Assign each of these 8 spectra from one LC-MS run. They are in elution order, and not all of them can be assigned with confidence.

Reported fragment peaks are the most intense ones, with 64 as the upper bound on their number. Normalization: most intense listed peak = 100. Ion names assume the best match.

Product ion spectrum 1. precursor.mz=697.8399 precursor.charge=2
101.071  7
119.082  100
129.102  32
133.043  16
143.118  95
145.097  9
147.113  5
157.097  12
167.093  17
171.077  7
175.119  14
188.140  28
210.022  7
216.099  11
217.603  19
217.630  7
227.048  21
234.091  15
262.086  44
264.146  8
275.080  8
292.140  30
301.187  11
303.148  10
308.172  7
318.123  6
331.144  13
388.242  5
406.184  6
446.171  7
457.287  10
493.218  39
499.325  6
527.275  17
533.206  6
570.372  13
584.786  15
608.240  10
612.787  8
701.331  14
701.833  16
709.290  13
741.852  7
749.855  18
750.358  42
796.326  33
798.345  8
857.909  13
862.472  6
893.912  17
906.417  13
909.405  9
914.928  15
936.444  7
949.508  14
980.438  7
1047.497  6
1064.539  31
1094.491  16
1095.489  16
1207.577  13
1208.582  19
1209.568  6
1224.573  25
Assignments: 129.102 (y1-H2O); 133.043 (imm C(cam)); 143.118 (a1); 147.113 (y1); 301.187 (y3); 303.148 (a2); 331.144 (b2); 446.171 (b3); 457.287 (y4); 533.206 (b4); 570.372 (y5); 612.787 (y10^2); 862.472 (y7); 949.508 (y8); 1047.497 (y9-NH3); 1064.539 (y9); 1094.491 (b8); 1095.489 (b8+i); 1224.573 (y10)
Rank 1: [+57.0215]-LC[+57.0215]DSYEIRPGK (confidence 70%)
Observed mass: 1393.665 Da

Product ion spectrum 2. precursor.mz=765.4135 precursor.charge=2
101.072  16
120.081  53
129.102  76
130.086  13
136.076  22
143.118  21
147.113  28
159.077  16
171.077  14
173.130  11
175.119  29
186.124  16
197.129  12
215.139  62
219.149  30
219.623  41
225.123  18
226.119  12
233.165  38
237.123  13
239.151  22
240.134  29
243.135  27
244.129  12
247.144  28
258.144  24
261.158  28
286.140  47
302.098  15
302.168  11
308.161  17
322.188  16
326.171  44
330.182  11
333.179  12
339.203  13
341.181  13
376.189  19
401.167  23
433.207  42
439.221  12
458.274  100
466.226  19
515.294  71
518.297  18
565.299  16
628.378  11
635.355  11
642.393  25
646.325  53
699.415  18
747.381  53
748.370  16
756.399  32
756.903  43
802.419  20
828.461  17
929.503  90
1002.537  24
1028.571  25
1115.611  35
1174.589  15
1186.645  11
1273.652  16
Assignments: -
Rank 1: unidentified
Observed mass: 1528.812 Da

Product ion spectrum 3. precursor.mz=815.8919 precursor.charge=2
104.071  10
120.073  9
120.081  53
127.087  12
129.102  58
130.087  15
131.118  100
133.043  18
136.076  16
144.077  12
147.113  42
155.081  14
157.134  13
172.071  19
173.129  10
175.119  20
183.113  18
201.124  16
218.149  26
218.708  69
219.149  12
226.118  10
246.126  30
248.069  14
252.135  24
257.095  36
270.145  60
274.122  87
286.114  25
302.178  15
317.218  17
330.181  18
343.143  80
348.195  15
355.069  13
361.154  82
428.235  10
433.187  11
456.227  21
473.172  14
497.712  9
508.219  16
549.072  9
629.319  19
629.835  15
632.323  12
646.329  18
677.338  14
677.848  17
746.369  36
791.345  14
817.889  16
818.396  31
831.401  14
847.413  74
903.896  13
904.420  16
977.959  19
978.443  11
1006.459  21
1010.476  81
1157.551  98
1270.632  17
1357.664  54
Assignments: 120.081 (imm F); 129.102 (y1-H2O); 130.087 (y1-NH3); 133.043 (imm C(cam)); 136.076 (imm Y); 147.113 (y1); 201.124 (y2-NH3); 218.149 (y2); 246.126 (a2); 248.069 (int(C[+57.0215]S)); 274.122 (b2); 317.218 (y3); 330.181 (int(SLF-H2O)); 343.143 (b3-H2O); 348.195 (int(SLF)); 361.154 (b3); 456.227 (b4-H2O); 508.219 (int(C[+57.0215]SLF)); 632.323 (y5); 746.369 (y6); 847.413 (y7); 1010.476 (y8); 1157.551 (y9); 1270.632 (y10); 1357.664 (y11)
Rank 1: LC[+57.0215]SLFYTNEE[+57.0215]VAK (confidence 40%) / LC[+57.0215]SLFYTNE[+57.0215]EVAK (confidence 35%)
The fragments leave the site open.
Observed mass: 1629.769 Da

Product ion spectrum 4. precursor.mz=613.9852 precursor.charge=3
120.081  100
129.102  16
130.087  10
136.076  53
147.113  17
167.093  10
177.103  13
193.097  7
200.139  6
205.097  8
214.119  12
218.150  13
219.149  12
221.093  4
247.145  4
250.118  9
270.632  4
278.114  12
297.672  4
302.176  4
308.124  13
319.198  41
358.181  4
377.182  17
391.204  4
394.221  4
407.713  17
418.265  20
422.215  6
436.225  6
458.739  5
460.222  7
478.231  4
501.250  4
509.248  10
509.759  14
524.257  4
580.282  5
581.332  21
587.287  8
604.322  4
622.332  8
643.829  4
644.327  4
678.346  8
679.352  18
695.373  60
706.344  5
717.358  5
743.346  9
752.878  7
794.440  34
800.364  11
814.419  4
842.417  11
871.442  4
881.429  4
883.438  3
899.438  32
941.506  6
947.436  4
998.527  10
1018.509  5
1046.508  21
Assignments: 120.081 (imm F); 129.102 (a1); 130.087 (y1-NH3); 136.076 (imm Y); 147.113 (y1); 177.103 (int(GF-CO)); 193.097 (int(GY-CO)); 200.139 (a2); 205.097 (int(GF)); 214.119 (int(VN)); 218.150 (y2); 219.149 (int(FV-CO)); 221.093 (int(GY)); 247.145 (int(FV)); 250.118 (int(NY-CO)); 278.114 (int(NY)); 319.198 (y3); 377.182 (int(VNY)); 394.221 (a4); 418.265 (y4); 422.215 (b4); 478.231 (int(NYVT)); 509.248 (b5); 581.332 (y5); 604.322 (b6-H2O); 622.332 (b6); 678.346 (y6-NH3); 679.352 (b7); 695.373 (y6); 794.440 (y7); 814.419 (a8); 842.417 (b8); 871.442 (a9); 881.429 (b9-H2O); 899.438 (b9); 941.506 (y8); 998.527 (y9); 1018.509 (a10); 1046.508 (b10)
Rank 1: [+57.0215]-VAGHSLGYGFVNYVTAK (confidence 40%) / VAGH[+57.0215]SLGYGFVNYVTAK (confidence 30%)
The fragments leave the site open.
Observed mass: 1838.934 Da

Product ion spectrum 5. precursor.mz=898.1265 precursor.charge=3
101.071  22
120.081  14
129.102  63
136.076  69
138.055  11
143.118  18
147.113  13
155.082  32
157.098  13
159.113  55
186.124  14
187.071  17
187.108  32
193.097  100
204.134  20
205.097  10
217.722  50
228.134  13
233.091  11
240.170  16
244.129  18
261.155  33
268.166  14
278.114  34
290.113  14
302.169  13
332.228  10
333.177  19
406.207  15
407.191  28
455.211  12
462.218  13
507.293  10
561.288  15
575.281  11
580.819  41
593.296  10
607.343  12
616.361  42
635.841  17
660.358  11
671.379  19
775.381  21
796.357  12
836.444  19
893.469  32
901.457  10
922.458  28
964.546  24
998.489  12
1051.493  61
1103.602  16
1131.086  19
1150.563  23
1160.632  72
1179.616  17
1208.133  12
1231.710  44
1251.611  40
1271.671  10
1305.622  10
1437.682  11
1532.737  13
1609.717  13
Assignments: 101.071 (imm Q); 120.081 (imm F); 136.076 (imm Y); 186.124 (y1-H2O); 187.108 (y1-NH3); 204.134 (y1); 228.134 (int(GIG)); 244.129 (y2-NH3); 261.155 (y2); 268.166 (int(PGI)); 278.114 (int(YGG)); 406.207 (b4); 407.191 (int(PPPD)); 507.293 (y4); 580.819 (y11^2); 593.296 (int(PPPDSV)); 635.841 (y12-H2O^2); 836.444 (y7); 893.469 (y8); 998.489 (b10); 1160.632 (y11); 1271.671 (y12-NH3); 1305.622 (b13); 1532.737 (b15)
Rank 1: KYGGPPPDSVYSGVQPGIGTEVFVGK[+57.0215] (confidence 15%) / KYGGPPPDSVYSGVQPGIGTE[+57.0215]VFVGK (confidence 10%)
The fragments leave the site open.
Observed mass: 2691.358 Da

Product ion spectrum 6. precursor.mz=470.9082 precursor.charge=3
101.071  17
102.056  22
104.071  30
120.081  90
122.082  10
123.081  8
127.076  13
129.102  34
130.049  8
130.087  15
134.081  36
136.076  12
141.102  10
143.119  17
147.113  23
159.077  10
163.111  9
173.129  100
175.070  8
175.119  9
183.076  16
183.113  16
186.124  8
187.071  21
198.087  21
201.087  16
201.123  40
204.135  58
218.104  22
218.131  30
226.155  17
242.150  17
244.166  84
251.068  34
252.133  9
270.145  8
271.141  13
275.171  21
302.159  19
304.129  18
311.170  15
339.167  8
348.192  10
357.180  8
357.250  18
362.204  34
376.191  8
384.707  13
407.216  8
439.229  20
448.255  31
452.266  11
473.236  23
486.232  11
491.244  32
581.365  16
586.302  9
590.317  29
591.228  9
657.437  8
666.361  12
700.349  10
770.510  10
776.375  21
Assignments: -
Rank 1: none found
Observed mass: 1409.703 Da

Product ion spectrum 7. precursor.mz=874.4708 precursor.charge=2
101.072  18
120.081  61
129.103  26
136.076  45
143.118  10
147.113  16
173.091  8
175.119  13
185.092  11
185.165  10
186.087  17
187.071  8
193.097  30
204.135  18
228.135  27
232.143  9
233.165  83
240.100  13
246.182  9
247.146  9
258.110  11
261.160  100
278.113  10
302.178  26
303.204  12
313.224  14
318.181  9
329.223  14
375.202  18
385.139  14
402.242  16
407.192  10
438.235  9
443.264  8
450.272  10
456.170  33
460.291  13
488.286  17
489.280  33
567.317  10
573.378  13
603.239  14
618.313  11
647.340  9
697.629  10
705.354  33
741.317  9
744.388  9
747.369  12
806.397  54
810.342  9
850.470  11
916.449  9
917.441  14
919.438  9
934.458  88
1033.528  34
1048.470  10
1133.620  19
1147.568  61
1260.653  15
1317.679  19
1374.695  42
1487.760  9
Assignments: -
Rank 1: no reliable match
Observed mass: 1746.927 Da

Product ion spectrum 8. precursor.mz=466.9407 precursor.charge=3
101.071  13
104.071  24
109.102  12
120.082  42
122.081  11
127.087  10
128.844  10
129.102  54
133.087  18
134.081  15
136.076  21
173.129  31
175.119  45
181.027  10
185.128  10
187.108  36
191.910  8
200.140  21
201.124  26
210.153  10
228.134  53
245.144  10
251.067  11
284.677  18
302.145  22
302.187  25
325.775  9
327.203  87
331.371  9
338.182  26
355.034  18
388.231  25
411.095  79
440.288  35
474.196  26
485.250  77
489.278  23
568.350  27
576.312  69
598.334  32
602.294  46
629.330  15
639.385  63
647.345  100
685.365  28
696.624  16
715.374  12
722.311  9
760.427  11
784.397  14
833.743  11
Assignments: 101.071 (imm Q); 129.102 (a1); 173.129 (int(TV-CO)); 175.119 (y1); 185.128 (int(AL)); 200.140 (a2); 201.124 (int(TV)); 228.134 (b2); 245.144 (y4^2); 327.203 (b3); 388.231 (y3); 440.288 (b4); 489.278 (y4); 568.350 (b5); 576.312 (y5); 629.330 (y6-H2O); 639.385 (b6); 647.345 (y6); 760.427 (y7)
Rank 1: [+57.0215]-VAVLQALASTVNR (confidence 70%)
Observed mass: 1397.800 Da

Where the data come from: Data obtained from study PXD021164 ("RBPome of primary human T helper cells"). The sample was sourced from Homo sapiens. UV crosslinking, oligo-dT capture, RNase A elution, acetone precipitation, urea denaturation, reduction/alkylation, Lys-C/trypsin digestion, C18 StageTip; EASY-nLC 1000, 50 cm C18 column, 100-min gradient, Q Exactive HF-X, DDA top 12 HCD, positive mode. Proteolytic enzyme: trypsin. Fragmentation was carried out by HCD.